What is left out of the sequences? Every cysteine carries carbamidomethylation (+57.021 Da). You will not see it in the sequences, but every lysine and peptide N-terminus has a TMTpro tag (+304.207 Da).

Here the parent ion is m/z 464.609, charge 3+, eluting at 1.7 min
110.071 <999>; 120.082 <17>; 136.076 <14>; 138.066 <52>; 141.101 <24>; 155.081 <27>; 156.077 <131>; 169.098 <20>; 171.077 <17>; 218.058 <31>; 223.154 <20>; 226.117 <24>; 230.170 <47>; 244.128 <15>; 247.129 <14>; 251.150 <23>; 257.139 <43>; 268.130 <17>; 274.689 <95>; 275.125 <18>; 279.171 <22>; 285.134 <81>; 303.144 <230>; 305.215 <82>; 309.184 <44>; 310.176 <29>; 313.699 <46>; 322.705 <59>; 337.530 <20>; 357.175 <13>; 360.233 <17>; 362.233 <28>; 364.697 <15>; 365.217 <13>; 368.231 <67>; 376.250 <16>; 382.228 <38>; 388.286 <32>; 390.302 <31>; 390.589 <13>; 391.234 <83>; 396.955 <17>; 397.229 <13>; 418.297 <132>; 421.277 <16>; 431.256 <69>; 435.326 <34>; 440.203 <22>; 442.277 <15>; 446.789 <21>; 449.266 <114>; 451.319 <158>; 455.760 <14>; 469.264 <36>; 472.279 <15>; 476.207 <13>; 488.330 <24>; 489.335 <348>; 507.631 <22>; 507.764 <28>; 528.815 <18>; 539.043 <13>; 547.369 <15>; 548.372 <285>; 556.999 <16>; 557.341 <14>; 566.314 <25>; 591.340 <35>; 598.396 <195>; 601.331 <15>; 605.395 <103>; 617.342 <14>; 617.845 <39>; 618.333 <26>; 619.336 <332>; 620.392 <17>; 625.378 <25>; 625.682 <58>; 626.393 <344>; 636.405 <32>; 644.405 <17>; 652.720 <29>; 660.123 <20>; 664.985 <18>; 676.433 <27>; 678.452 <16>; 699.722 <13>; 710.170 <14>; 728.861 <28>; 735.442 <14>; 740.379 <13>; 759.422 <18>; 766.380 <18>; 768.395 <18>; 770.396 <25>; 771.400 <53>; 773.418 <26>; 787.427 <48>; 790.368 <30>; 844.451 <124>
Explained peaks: 226.12 = int(GPA) | 268.13 = int(P(+15.99)GP) | 274.69 = y2++ | 305.22 = tag ion | 362.23 = b1 | 421.28 = a2 | 431.26 = b2-H2O | 449.27 = b2 | 451.32 = y1 | 472.28 = y7++ | 548.37 = y2 | 591.34 = a4 | 601.33 = b4-H2O | 605.40 = y3 | 619.34 = b4 | 676.43 = y4 | 787.43 = b6 | 844.45 = b7
Proposed peptides:
  GSP(+15.99)GPAGPK - 75%
  something else - 25%

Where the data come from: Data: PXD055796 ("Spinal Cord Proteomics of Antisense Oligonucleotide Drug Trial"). Sample origin: Homo sapiens. Sample details: run type: fraction series; material: spinal cord tissue; extract: high-pH reversed-phase peptide fraction; fraction: 86. Protease for the digest: trypsin. Instrument: Orbitrap Astral; fragmentation: HCD.